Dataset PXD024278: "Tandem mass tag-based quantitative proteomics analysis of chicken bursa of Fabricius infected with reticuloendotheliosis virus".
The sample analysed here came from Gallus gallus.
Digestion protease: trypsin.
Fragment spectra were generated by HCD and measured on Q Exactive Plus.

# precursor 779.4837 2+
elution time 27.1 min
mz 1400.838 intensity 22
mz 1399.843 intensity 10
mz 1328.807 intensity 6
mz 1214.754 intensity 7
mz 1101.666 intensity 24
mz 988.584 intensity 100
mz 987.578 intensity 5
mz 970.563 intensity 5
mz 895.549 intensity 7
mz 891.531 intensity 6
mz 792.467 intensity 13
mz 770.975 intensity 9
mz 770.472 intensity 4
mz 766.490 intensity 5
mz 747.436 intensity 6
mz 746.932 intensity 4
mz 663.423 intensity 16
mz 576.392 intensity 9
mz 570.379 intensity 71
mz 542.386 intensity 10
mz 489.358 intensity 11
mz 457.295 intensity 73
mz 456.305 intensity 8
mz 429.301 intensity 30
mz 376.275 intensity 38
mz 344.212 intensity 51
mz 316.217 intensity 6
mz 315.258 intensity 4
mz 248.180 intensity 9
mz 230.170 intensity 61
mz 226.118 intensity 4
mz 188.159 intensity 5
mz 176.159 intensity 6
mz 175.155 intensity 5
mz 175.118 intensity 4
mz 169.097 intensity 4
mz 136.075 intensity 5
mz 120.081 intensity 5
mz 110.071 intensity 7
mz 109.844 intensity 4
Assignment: (tmt)-NILPVESSLK(tmt) (very strong)
Mods: a TMT 6/10/11-plex tag on the N-terminus and a TMT 6/10/11-plex tag on K10; Mass error: -1.0 ppm; Explained intensity: 80%; Bonds covered: 9 of 9; Source protein: Myocardin related transcription factor A (MKL1, A0A8V0YKB1); Residues: 248-257; Precursor neutral mass: 1556.953 Da; Residues whose order the peaks leave open: none
Fragment assignments: 230.17 -> whole tag; 316.22 -> a1+; 344.21 -> b1+; 376.28 -> y1+; 429.30 -> a2+; 457.30 -> b2+; 489.36 -> y2+; 542.39 -> a3+; 570.38 -> b3+; 576.39 -> y3+; 663.42 -> y4+; 770.47 -> precursor-H2O++; 770.98 -> precursor-NH3++; 792.47 -> y5+; 891.53 -> y6+; 895.55 -> b6+; 988.58 -> y7+; 1101.67 -> y8+; 1214.75 -> y9+